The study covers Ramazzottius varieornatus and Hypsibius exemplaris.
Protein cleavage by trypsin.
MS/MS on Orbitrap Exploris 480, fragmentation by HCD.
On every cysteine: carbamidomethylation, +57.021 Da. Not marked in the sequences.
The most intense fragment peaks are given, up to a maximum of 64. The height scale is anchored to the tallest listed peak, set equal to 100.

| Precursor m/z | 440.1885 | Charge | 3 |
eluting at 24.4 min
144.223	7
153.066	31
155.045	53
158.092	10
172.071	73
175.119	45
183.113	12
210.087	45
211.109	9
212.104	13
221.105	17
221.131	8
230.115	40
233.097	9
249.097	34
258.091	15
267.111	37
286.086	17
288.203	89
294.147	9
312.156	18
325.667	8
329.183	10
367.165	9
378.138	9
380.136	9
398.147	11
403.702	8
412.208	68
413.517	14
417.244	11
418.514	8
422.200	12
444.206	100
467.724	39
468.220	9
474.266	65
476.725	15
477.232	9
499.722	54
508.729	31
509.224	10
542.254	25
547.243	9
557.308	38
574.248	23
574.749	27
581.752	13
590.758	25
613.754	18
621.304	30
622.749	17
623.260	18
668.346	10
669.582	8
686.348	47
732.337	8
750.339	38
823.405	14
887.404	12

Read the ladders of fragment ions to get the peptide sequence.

The precursor has m/z 440.1885 and charge 3+, which gives a neutral mass of 1317.544 Da.

The y ladder begins at 19.018 (water plus a proton) and is read from the C-terminus:
y1 175.119: +156.101 = R
y2 288.203: +113.084 = L/I
y3 417.244: +129.041 = E
y4 474.266: +57.022 = G
y5 621.304: +147.038 = M(+15.99)
y6 750.339: +129.035 = E
y7 887.404: +137.065 = H
MH+ - last y ion: 431.15 = unidentified residues

What the steps support is {431.15}HEM(+15.99)GELR; they leave the rest open. Any L could be I.

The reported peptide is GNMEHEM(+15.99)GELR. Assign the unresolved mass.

GNME weighs 431.147, for the gap of 431.15.
Whole peptide: calculated 1317.544 Da, measured 1317.544.

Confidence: confident
What each peak is:
155.045: b2-NH3
158.092: y1-NH3
172.071: b2
175.119: y1
249.097: internal EH-H2O
267.111: internal EH
286.086: b3-NH3
288.203: y2
367.165: y6-NH3++
380.136: internal MEH-H2O
398.147: internal MEH
412.208: y7-CH4SO++
417.244: y3
444.206: y7++
474.266: y4
476.725: y8-CH4SO++
499.722: y8-H2O++
508.729: y8++
557.308: y5-CH4SO
574.248: y9++
574.749: y9++ iso1
621.304: y5
686.348: y6-CH4SO
732.337: y6-H2O
750.339: y6
823.405: y7-CH4SO
887.404: y7